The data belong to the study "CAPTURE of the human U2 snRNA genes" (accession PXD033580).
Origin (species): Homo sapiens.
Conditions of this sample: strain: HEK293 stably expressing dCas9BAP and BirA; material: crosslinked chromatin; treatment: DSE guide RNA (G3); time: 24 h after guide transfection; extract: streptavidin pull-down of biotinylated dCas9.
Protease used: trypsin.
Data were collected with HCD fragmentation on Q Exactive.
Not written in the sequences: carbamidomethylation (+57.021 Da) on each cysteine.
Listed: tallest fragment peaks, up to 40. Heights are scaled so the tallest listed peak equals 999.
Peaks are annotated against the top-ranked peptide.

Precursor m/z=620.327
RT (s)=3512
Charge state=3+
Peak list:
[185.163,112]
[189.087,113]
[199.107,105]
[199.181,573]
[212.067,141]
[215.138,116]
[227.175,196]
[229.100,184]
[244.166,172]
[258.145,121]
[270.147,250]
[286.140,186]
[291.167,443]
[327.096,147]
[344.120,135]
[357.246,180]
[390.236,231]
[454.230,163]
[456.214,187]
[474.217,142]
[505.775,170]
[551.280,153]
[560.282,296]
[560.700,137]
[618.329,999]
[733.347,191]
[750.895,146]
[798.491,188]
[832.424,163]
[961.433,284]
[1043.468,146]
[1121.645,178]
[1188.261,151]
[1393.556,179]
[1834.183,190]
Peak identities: 291.167 [y3], 390.236 [y4], 618.329 [y6], 733.347 [y7], 961.433 [y9], 227.175 [b2], 1043.468 [y10-NH3], 199.181 [a2], 189.087 [int TS], 215.138 [int IT], 229.100 [int PM], 258.145 [int SVA], 286.140 [int VAD], 344.120 [int NND]
Likeliest peptide: LITSVADVVNNDPMVGSK
Match probability: 90%
Elemental formula: C79H135N21O28S
Calculated monoisotopic mass: 1857.9506 Da
Share of listed intensity explained: 52%
Bond coverage: 6 of 17
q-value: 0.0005
Residues whose order the peaks leave open: T3-V9, P13-M14, G16-K18